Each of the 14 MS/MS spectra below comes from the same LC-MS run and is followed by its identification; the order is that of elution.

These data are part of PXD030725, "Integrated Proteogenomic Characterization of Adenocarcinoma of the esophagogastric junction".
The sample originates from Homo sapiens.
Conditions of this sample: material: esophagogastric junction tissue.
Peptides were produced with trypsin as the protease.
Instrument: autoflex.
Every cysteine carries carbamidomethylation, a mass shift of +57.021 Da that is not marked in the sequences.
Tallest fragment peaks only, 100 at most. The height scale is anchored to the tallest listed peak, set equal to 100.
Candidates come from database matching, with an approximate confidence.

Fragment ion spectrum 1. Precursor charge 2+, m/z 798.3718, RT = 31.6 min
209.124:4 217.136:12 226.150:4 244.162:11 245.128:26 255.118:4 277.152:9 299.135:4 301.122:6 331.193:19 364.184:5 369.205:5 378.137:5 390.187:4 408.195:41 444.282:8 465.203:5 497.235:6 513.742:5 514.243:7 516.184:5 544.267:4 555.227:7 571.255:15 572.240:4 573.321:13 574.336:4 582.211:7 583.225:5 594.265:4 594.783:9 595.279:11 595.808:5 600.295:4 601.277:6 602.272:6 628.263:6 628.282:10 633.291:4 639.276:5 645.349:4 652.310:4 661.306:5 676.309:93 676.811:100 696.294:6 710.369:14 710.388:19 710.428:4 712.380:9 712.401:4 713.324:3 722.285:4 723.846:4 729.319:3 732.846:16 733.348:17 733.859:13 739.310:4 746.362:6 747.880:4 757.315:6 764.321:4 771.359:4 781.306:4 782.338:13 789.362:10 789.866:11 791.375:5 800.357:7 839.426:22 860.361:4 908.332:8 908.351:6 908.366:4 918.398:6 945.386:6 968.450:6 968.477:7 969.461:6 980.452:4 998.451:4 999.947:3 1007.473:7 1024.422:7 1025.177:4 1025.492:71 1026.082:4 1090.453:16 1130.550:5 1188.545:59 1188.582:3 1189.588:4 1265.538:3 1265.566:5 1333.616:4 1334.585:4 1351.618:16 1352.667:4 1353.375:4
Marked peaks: 244.162 (y2+) | 331.193 (y3+) | 444.282 (y4+) | 573.321 (y5+) | 710.388 (y6+) | 839.426 (y7+) | 968.477 (y8+) | 1025.492 (y9+) | 1188.545 (y10+) | 594.783 (y10++) | 1351.618 (y11+) | 676.309 (y11++) | 732.846 (y12++) | 245.128 (b2+) | 408.195 (b3+) | 571.255 (b4+) | 628.282 (b5+) | 757.315 (b6+) | 1265.538 (b10+) | 633.291 (b10++) | 1007.473 (y9-H2O+) | 1333.616 (y11-H2O+) | 723.846 (y12-H2O++) | 390.187 (b3-H2O+) | 739.310 (b6-H2O+) | 1334.585 (b11-H2O+) | 217.136 (a2+) | 789.362 (precursor-H2O++) | 789.866 (precursor-NH3++) | 277.152 (int(LY)) | 497.235 (int(LYYG)) | 595.279 (y10++ isotope) | 676.811 (y11++ isotope) | 733.348 (y12++ isotope)
Sequence: MLYYGEEHELSPK
Reliability: 0.99

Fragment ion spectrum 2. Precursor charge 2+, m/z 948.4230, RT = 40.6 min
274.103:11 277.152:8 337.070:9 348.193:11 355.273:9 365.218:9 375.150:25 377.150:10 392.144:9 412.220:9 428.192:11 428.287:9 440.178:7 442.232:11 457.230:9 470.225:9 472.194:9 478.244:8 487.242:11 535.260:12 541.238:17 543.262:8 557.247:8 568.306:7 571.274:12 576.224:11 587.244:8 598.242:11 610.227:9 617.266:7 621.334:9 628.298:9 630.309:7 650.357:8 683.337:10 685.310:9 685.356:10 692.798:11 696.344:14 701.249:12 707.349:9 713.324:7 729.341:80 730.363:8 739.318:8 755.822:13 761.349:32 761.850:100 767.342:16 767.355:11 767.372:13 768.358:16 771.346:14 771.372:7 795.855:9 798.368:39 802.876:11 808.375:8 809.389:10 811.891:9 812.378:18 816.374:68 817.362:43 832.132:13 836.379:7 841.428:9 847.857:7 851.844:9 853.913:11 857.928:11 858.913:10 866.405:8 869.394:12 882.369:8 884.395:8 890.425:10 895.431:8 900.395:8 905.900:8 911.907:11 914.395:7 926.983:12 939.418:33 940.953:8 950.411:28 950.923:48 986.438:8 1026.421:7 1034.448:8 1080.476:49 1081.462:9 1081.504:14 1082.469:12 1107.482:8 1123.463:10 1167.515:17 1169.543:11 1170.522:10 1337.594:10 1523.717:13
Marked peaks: 478.244 (y4+) | 535.260 (y5+) | 767.355 (y7+) | 882.369 (y8+) | 1080.476 (y10+) | 1167.515 (y11+) | 761.349 (y15++) | 811.891 (y16++) | 869.394 (y17++) | 274.103 (b3+) | 375.150 (b4+) | 729.341 (b8+) | 816.374 (b9+) | 802.876 (y16-H2O++) | 598.242 (b7-H2O+) | 798.368 (b9-H2O+) | 939.418 (precursor-H2O++) | 442.232 (int(PSGLS))
Sequence: ASDTPSGLSPTDTMGTAMR
Reliability: 0.99

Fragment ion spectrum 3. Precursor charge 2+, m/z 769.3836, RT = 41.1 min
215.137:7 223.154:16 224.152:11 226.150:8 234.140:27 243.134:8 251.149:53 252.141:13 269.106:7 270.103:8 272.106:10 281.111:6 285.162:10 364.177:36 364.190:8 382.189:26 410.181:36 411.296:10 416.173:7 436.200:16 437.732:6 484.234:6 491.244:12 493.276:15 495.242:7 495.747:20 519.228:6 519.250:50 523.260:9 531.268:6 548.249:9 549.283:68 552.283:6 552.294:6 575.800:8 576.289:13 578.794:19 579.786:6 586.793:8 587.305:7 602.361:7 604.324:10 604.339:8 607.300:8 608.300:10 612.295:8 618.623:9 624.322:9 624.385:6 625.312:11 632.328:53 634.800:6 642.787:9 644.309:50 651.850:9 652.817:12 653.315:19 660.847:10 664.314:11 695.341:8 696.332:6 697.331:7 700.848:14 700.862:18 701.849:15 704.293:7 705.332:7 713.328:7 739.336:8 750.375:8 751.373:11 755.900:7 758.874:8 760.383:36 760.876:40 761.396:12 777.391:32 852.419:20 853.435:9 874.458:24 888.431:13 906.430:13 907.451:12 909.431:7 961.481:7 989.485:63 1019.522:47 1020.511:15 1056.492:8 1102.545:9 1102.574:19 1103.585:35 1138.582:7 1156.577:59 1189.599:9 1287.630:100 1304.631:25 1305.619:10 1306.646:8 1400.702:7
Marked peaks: 234.140 (y2+) | 436.200 (y4+) | 549.283 (y5+) | 664.314 (y6+) | 777.391 (y7+) | 906.430 (y8+) | 1019.522 (y9+) | 1156.577 (y10+) | 578.794 (y10++) | 1287.630 (y11+) | 644.309 (y11++) | 1400.702 (y12+) | 700.862 (y12++) | 251.149 (b2+) | 382.189 (b3+) | 519.250 (b4+) | 632.328 (b5+) | 874.458 (b7+) | 437.732 (b7++) | 989.485 (b8+) | 495.242 (b8++) | 1102.574 (b9+) | 1189.599 (b10+) | 1304.631 (b11+) | 652.817 (b11++) | 696.332 (b12++) | 531.268 (y5-H2O+) | 888.431 (y8-H2O+) | 1138.582 (y10-H2O+) | 364.177 (b3-H2O+) | 223.154 (a2+) | 604.339 (a5+) | 760.383 (precursor-H2O++) | 760.876 (precursor-NH3++) | 215.137 (int(LE-CO)) | 243.134 (int(LE)) | 269.106 (int(MH)) | 493.276 (int(HLEL))
Sequence: HLMHLELDISDSK
Reliability: 0.99

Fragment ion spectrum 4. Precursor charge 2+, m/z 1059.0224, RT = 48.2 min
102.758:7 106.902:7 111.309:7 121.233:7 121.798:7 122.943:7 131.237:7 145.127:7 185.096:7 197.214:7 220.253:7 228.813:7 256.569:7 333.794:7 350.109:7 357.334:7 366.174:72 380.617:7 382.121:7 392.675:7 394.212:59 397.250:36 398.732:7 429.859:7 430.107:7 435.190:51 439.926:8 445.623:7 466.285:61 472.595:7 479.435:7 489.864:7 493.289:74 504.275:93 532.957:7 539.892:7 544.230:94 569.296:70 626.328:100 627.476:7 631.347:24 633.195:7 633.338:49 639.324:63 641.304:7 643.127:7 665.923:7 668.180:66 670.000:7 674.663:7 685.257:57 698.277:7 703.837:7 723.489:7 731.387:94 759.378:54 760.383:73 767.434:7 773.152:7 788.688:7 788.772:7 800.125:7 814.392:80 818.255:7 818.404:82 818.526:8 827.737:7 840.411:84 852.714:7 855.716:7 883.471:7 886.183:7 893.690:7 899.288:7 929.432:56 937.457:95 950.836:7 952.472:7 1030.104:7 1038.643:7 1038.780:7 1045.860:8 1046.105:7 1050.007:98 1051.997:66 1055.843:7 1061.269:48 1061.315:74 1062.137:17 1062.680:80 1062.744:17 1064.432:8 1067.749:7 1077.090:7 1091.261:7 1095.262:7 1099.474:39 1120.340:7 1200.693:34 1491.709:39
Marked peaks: 397.250 (y3+) | 569.296 (y5+) | 626.328 (y6+) | 840.411 (y8+) | 394.212 (b3+) | 493.289 (b4+) | 759.378 (b6+) | 639.324 (b11++) | 1491.709 (b13+) | 929.432 (b17++) | 731.387 (a6+) | 1050.007 (precursor-H2O++) | 366.174 (int(VHE))
Sequence: VFFVHEGYQGLVDGGDHIK
Reliability: 0.90

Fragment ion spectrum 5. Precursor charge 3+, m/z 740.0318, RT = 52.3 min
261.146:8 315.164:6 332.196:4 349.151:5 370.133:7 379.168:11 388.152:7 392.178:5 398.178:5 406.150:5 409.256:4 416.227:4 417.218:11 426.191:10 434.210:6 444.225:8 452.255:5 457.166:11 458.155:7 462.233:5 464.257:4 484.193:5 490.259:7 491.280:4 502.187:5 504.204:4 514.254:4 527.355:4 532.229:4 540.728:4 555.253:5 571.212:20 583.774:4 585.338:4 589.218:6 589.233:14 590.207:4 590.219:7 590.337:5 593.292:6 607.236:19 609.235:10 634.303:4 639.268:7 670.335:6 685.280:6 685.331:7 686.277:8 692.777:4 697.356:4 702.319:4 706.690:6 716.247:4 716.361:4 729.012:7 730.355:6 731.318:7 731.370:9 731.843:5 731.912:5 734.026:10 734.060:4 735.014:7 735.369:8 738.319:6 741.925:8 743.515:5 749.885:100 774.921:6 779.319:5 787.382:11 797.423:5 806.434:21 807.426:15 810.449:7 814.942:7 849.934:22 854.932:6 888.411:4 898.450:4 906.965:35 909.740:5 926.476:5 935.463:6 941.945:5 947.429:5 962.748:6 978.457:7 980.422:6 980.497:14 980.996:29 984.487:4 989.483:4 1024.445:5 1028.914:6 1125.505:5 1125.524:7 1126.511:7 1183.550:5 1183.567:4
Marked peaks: 332.196 (y3+) | 749.885 (y14++) | 806.434 (y15++) | 849.934 (y16++) | 906.965 (y17++) | 980.497 (y18++) | 607.236 (b5+) | 315.164 (y3-NH3+) | 797.423 (y15-H2O++) | 898.450 (y17-NH3++) | 388.152 (b3-H2O+) | 502.187 (b4-H2O+) | 589.218 (b5-H2O+) | 590.207 (b5-NH3+) | 734.026 (precursor-H2O+++) | 349.151 (int(FNS)) | 462.233 (int(FNSL)) | 980.996 (y18++ isotope)
Sequence: EEFNSLPSGHIQGTFELANK
Reliability: 0.90

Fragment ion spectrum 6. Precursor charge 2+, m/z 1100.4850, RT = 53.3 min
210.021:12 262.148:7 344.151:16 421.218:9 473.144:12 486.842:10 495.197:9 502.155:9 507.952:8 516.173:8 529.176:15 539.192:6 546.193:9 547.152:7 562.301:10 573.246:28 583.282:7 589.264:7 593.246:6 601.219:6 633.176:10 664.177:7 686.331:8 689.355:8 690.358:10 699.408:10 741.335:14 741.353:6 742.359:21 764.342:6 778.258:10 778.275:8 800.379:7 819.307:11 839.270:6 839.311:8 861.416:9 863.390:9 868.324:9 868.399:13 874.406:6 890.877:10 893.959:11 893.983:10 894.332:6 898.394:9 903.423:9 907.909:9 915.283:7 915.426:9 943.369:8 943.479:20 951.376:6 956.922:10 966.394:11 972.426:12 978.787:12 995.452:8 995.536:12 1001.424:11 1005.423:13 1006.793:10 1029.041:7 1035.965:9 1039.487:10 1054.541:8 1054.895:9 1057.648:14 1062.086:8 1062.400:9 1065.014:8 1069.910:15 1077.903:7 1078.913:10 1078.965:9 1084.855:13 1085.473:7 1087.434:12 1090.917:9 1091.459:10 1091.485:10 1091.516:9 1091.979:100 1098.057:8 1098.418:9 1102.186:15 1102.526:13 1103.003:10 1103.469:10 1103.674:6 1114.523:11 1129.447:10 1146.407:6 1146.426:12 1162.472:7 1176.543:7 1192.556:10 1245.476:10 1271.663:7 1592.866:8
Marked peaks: 262.148 (y2+) | 583.282 (y5+) | 741.353 (y7+) | 1054.541 (y10+) | 907.909 (y16++) | 972.426 (y17++) | 546.193 (b4+) | 1146.426 (b9+) | 529.176 (b4-NH3+) | 915.283 (b7-NH3+) | 1091.485 (precursor-H2O++) | 1091.979 (precursor-NH3++)
Sequence: QQECPECDVLSLGTYSASR
Reliability: 0.90

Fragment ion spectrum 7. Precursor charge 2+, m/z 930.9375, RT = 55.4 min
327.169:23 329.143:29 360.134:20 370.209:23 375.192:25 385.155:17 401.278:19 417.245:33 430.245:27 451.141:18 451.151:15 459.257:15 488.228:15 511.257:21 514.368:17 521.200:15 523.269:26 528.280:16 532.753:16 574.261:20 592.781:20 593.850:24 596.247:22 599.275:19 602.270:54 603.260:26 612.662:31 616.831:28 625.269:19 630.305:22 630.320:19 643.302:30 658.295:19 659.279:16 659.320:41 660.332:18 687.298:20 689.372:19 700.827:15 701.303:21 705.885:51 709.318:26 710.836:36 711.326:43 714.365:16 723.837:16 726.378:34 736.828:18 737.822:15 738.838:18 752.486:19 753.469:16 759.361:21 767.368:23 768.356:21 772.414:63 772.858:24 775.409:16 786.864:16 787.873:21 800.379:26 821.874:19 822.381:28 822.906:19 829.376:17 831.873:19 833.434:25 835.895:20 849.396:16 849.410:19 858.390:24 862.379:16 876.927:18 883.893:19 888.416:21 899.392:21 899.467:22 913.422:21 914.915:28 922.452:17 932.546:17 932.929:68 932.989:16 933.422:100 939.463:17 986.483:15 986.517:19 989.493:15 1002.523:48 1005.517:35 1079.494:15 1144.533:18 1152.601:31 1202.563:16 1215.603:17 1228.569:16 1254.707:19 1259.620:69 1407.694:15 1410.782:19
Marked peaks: 375.192 (y3+) | 659.320 (y5+) | 772.414 (y6+) | 1259.620 (y10+) | 630.305 (y10++) | 329.143 (b3+) | 602.270 (b5+) | 1202.563 (b10+) | 1144.533 (y9-H2O+) | 822.381 (y13-H2O++) | 574.261 (a5+)
Sequence: AQELCPENFIHFNNK
Reliability: 0.90

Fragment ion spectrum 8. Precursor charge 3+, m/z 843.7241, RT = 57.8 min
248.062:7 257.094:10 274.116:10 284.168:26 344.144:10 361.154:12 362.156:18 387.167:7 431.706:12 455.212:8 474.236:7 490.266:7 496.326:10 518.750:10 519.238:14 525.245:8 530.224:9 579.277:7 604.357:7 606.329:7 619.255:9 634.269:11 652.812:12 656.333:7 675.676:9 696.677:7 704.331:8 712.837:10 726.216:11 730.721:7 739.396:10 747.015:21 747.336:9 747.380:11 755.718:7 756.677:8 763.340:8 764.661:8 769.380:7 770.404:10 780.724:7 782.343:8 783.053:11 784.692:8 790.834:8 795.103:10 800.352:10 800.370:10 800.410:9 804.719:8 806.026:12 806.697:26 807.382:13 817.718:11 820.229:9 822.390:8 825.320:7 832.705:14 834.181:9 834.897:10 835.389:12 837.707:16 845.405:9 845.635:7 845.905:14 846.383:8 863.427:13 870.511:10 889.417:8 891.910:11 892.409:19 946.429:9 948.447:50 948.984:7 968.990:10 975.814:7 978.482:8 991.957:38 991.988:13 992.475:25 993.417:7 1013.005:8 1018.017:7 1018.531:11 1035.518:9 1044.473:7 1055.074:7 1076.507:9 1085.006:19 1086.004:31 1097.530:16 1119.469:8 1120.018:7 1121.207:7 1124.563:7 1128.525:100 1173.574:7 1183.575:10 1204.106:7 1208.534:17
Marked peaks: 284.168 (y2+) | 496.326 (y4+) | 1183.575 (y10+) | 704.331 (y12++) | 891.910 (y15++) | 948.447 (y16++) | 991.957 (y17++) | 1085.006 (y18++) | 1128.525 (y19++) | 1208.534 (y20++) | 806.026 (y20+++) | 361.154 (b3+) | 634.269 (b5+) | 747.336 (b6+) | 1076.507 (y18-NH3++) | 1120.018 (y19-NH3++) | 822.390 (precursor-CH4SO+++) | 837.707 (precursor-H2O+++) | 474.236 (int(SWSL)) | 892.409 (y15++ isotope)
Sequence: ICSWSLDM[+15.9949]LSHPQDSMELVHK
Reliability: 0.90
Alternatives: ICSWSLDMLSHPQDSM[+15.9949]ELVHK (0.05)

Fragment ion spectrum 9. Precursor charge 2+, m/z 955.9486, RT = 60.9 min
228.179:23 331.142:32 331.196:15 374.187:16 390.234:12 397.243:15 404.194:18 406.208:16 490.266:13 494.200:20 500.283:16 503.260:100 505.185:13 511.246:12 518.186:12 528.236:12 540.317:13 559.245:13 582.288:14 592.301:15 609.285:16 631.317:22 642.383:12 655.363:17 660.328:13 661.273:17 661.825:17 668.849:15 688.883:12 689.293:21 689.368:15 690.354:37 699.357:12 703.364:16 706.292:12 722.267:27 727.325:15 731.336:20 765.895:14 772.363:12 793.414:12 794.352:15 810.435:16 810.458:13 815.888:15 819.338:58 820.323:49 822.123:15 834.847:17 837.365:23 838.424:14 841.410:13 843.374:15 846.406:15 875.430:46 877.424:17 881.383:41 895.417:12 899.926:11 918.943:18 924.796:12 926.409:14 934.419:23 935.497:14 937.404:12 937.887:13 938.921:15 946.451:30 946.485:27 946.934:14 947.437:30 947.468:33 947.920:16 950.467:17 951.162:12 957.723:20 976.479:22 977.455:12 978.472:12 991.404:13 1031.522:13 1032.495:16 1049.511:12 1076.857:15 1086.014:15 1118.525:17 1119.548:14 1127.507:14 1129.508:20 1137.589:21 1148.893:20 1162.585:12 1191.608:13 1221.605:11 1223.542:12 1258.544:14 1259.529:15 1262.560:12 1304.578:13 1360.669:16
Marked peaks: 404.194 (y3+) | 631.317 (y5+) | 1118.525 (y9+) | 1304.578 (y11+) | 331.142 (b3+) | 494.200 (b4+) | 838.424 (y14-H2O++) | 1262.560 (b11-H2O+) | 946.934 (precursor-H2O++) | 947.437 (precursor-NH3++)
Sequence: GCIYLDACIDVVQCPK
Reliability: 0.85

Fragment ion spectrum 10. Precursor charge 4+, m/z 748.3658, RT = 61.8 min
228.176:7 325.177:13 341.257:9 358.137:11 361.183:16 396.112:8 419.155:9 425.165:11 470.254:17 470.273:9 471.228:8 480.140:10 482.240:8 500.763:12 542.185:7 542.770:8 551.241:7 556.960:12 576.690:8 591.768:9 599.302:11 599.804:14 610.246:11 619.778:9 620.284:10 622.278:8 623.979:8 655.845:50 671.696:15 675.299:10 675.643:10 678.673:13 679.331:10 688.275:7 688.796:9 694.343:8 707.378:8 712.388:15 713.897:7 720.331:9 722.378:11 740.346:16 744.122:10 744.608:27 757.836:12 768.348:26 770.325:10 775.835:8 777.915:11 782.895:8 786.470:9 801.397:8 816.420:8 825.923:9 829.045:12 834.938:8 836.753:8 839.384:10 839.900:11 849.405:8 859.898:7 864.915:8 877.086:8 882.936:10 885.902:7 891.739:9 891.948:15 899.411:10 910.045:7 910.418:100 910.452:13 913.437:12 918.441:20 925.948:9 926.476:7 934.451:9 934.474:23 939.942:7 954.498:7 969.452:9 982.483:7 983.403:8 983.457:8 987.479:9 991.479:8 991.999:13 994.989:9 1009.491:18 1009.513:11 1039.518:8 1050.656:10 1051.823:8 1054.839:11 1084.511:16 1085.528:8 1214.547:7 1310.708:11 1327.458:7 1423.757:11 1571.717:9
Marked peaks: 470.273 (y4+) | 983.457 (y8+) | 1084.511 (y9+) | 542.770 (y9++) | 599.302 (y10++) | 1310.708 (y11+) | 655.845 (y11++) | 1423.757 (y12+) | 712.388 (y12++) | 934.474 (y16++) | 991.479 (y17++) | 694.343 (y18+++) | 768.348 (b7+) | 839.384 (b8+) | 910.418 (b9+) | 1009.491 (b10+) | 925.948 (y16-NH3++) | 982.483 (y17-H2O++) | 775.835 (b15-NH3++) | 740.346 (a7+) | 744.122 (precursor-NH3++++) | 358.137 (int(NNE)) | 599.804 (y10++ isotope)
Sequence: [-17.0265]-QFAGPHFAAVNSNNEIIITDFHNHSVK
Reliability: 0.90

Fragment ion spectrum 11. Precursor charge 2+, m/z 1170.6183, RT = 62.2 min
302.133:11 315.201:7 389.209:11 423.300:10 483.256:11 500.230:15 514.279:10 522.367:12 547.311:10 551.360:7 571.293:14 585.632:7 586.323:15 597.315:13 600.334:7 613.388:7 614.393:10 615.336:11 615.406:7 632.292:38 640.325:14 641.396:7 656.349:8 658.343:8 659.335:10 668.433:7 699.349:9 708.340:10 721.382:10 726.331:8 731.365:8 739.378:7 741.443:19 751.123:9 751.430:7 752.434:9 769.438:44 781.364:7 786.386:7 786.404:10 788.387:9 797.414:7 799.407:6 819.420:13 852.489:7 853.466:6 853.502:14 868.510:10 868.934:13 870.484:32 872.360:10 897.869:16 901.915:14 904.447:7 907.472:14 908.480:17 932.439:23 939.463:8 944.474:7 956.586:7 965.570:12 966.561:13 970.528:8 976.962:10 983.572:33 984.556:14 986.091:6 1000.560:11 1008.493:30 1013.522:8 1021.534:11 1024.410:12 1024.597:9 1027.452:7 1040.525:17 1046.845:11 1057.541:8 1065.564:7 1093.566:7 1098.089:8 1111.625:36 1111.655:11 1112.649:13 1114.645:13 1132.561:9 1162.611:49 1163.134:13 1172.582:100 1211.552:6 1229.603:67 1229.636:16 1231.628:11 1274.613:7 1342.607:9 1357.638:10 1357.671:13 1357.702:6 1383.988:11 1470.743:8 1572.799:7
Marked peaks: 389.209 (y4+) | 632.292 (y6+) | 731.365 (y7+) | 932.439 (y9+) | 1132.561 (y11+) | 1229.603 (y12+) | 1357.671 (y13+) | 1470.743 (y14+) | 786.404 (y15++) | 1057.541 (y20++) | 641.396 (b6+) | 769.438 (b7+) | 870.484 (b8+) | 983.572 (b9+) | 1111.625 (b10+) | 751.430 (b7-H2O+) | 752.434 (b7-NH3+) | 852.489 (b8-H2O+) | 853.466 (b8-NH3+) | 965.570 (b9-H2O+) | 966.561 (b9-NH3+) | 613.388 (a6+) | 741.443 (a7+) | 302.133 (int(VSD))
Sequence: LLVSDIQTIQPSLNSVNEGGQK
Reliability: 0.99

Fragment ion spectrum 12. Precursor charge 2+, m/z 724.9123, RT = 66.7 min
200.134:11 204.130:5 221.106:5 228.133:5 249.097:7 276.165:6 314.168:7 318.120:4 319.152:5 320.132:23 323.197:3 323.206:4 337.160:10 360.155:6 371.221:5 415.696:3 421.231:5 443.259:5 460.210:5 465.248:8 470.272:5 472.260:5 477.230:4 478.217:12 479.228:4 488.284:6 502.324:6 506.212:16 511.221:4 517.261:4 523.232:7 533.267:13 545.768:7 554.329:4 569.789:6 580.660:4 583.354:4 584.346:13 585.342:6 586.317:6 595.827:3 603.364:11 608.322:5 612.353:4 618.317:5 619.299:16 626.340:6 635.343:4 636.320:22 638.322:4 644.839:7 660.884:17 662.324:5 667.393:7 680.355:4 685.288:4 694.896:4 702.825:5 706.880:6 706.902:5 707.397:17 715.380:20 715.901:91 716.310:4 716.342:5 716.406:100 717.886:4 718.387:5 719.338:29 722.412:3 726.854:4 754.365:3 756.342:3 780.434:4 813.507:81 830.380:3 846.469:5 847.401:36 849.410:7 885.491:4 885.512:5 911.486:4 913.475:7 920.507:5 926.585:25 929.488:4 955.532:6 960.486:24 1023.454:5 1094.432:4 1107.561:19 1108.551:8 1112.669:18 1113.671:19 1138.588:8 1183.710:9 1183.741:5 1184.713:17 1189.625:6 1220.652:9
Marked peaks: 502.324 (y4+) | 603.364 (y5+) | 813.507 (y7+) | 926.585 (y8+) | 1112.669 (y9+) | 1183.710 (y10+) | 660.884 (y11++) | 337.160 (b3+) | 523.232 (b4+) | 636.320 (b5+) | 846.469 (b7+) | 1189.625 (b10+) | 371.221 (y3-H2O+) | 583.354 (y10-H2O++) | 249.097 (b2-NH3+) | 319.152 (b3-H2O+) | 320.132 (b3-NH3+) | 506.212 (b4-NH3+) | 618.317 (b5-H2O+) | 619.299 (b5-NH3+) | 715.380 (b6-H2O+) | 716.342 (b6-NH3+) | 929.488 (b8-H2O+) | 465.248 (b8-H2O++) | 586.317 (b10-H2O++) | 715.901 (precursor-H2O++) | 716.406 (precursor-NH3++) | 1113.671 (y9+ isotope)
Sequence: QHAWLPLTIEIK
Reliability: 0.99
Likely co-fragmented peptide: QVLFLQWQETR, 2+, precursor 724.39. Ions: 228.133 (b2+) | 276.165 (y2+) | 488.284 (b4+) | 533.267 (y4+) | 719.338 (y5+) | 847.401 (y6+) | 960.486 (y7+)

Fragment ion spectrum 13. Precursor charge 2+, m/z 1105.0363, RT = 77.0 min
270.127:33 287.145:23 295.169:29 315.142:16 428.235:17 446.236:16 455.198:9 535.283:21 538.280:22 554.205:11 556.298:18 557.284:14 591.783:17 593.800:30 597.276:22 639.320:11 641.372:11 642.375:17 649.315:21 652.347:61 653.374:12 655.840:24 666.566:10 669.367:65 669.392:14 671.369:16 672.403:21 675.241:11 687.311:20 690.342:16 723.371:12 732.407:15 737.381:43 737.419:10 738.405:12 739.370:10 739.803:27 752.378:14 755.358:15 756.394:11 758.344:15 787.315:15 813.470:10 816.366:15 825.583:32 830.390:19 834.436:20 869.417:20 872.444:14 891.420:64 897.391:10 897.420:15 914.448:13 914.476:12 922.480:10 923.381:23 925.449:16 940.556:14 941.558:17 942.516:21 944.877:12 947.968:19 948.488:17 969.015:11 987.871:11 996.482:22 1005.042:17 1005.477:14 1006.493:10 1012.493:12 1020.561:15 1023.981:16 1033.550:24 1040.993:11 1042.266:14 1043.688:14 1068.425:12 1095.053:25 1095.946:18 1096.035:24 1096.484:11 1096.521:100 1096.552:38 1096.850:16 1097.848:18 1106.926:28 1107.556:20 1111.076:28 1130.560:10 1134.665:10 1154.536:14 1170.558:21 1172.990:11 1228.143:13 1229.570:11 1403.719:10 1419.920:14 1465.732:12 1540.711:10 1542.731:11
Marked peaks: 737.381 (y6+) | 1005.477 (y8+) | 1540.711 (y13+) | 891.420 (y15++) | 947.968 (y16++) | 1040.993 (y17++) | 315.142 (b2+) | 428.235 (b3+) | 556.298 (b4+) | 669.367 (b5+) | 756.394 (b6+) | 996.482 (b16++) | 538.280 (b4-H2O+) | 652.347 (b5-NH3+) | 738.405 (b6-H2O+) | 739.370 (b6-NH3+) | 925.449 (b8-NH3+) | 287.145 (a2+) | 641.372 (a5+) | 1096.035 (precursor-H2O++) | 1096.521 (precursor-NH3++)
Sequence: QWIQISDAVYHMVYEQAK
Reliability: 0.99

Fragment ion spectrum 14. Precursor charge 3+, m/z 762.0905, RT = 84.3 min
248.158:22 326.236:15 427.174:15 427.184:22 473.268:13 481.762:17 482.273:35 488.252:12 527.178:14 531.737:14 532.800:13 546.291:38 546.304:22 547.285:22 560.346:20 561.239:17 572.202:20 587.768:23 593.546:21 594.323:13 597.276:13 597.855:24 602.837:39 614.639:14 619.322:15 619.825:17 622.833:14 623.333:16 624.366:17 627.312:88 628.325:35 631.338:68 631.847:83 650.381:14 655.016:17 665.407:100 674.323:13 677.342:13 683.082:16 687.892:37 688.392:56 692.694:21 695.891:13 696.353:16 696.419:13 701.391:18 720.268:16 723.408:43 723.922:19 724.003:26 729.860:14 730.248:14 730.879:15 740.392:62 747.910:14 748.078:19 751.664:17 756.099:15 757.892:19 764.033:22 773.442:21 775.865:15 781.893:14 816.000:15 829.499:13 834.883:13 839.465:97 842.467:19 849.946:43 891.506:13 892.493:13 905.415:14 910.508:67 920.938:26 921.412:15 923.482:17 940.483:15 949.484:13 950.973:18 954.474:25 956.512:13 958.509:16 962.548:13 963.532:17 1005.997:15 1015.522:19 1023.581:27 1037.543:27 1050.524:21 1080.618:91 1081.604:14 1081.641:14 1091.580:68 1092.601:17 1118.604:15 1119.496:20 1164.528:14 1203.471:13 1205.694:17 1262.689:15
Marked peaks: 248.158 (y2+) | 627.312 (y5+) | 740.392 (y6+) | 839.465 (y7+) | 910.508 (y8+) | 1023.581 (y9+) | 1080.618 (y10+) | 665.407 (b6+) | 891.506 (b8+) | 962.548 (b9+) | 1091.580 (b10+) | 546.291 (b10++) | 602.837 (b11++) | 631.338 (b12++) | 687.892 (b13++) | 723.408 (b14++) | 829.499 (b16++) | 892.493 (y8-H2O+) | 688.392 (y13-H2O++) | 473.268 (b9-NH3++) | 594.323 (b11-NH3++) | 622.833 (b12-NH3++) | 756.099 (precursor-H2O+++) | 427.184 (int(PEAE)) | 623.333 (b12-NH3++ isotope)
Sequence: QGLRPIPEAEIGLAVIFMTTK
Reliability: 0.99